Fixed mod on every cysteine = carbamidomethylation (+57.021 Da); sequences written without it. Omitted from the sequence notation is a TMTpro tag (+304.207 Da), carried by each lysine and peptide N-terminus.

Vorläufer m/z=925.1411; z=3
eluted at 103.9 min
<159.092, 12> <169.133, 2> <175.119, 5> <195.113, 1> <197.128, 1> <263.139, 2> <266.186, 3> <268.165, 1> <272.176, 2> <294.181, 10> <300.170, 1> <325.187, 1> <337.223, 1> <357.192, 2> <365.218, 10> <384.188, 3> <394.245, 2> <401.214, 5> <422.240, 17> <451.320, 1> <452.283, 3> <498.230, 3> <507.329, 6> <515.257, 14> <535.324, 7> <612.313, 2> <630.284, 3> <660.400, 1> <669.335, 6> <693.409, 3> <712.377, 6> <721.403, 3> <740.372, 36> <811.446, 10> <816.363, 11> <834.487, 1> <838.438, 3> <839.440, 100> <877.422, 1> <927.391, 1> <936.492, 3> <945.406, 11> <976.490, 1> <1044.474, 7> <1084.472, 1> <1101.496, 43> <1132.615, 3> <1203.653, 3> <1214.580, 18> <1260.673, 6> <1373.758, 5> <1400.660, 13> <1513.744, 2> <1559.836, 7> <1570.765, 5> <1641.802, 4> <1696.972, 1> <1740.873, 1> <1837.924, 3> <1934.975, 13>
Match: FCGAVPPVAGLWLGVEWDNPER
Estimated probability: 0.99
Lower-ranked matches: none in contention
PTMs: only the fixed ones; Share of listed intensity explained: 93%; Cleavages seen: 20 of 21; Neutral mass: 2772.401 Da; Order not fixed by the main ion series: P20-E21
Fragment ions: {"W immonium": 159.092, "VP-CO internal": 169.133, "y1": 175.119, "PP internal": 195.113, "VP internal": 197.128, "AVP internal": 268.165, "LW-CO internal": 272.176, "VPP internal": 294.181, "LW internal": 300.170, "GAVP internal": 325.187, "GLW internal": 357.192, "AVPP internal": 365.218, "y3-NH3": 384.188, "y3": 401.214, "PPVAG internal": 422.240, "b1": 452.283, "y4-NH3": 498.230, "y4": 515.257, "PPVAGL internal": 535.324, "b2": 612.313, "y5": 630.284, "b3": 669.335, "a4": 712.377, "b4": 740.372, "a5": 811.446, "y6": 816.363, "b5": 839.440, "y7-H2O": 927.391, "b6": 936.492, "y7": 945.406, "y8": 1044.474, "y9-NH3": 1084.472, "y9": 1101.496, "b8": 1132.615, "b9": 1203.653, "y10": 1214.580, "b10": 1260.673, "b11": 1373.758, "y11": 1400.660, "y12": 1513.744, "b12": 1559.836, "y13": 1570.765, "y14": 1641.802, "y15": 1740.873, "y16": 1837.924, "y17": 1934.975}

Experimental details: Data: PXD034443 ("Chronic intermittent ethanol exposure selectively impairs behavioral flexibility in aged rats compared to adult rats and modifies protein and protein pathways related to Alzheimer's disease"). The sample was taken from Rattus norvegicus. Sample details: material: hippocampus; time: young adult (8 weeks old at start); tmt mix: ethanol gavage and water gavage rats; fraction: 13. Proteolysis was carried out with trypsin. MS/MS acquired on Q Exactive HF.